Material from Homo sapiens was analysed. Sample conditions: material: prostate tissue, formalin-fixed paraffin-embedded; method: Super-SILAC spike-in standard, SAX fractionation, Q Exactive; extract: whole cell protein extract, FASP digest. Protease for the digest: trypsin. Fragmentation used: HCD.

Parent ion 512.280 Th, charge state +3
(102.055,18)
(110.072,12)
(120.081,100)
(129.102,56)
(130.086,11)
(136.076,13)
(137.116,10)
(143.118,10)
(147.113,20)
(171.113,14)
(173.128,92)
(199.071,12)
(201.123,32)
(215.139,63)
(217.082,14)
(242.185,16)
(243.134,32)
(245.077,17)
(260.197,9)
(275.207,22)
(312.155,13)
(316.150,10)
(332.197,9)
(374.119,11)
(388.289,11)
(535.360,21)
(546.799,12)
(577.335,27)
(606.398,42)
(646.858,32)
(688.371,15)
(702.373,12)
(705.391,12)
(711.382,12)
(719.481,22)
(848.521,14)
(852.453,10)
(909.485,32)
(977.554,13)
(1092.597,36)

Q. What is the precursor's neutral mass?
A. Neutral mass: 1533.818 Da; formula: (m/z − 1.00728) × 3.

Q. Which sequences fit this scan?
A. IESLN[Deamidated]EEIAFLKK - good, 90%

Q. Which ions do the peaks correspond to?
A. 147.113 y1, 275.207 y2, 388.289 y3, 535.360 y4, 606.398 y5, 719.481 y6, 848.521 y7, 977.554 y8, 1092.597 y9, 546.799 y9^2, 646.858 y11^2, 711.382 y12^2, 243.134 b2, 129.102 y1-18, 130.086 y1-17, 702.373 y12-18^2, 312.155 b3-18, 215.139 a2, 173.128 internal SL-28, 199.071 internal ES-18, 201.123 internal SL, 217.082 internal ES, 242.185 internal LK, 245.077 internal N[Deamidated]E, 316.150 internal SLN[Deamidated], 332.197 internal IAF, 374.119 internal N[Deamidated]EE, 102.055 imm. E, 120.081 imm. F

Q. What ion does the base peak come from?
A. The ion imm. F accounts for m/z 120.081: the immonium ion of phenylalanine.

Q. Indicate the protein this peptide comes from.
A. Desmin (DES, P17661), residues 229 to 241.

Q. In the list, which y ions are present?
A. y1, y2, y3, y4, y5, y6, y7, y8, y9, y11 and y12.

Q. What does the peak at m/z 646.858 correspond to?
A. The peak at m/z 646.858 is y11^2: the last 11 residues (SLNEEIAFLKK), charge 2+.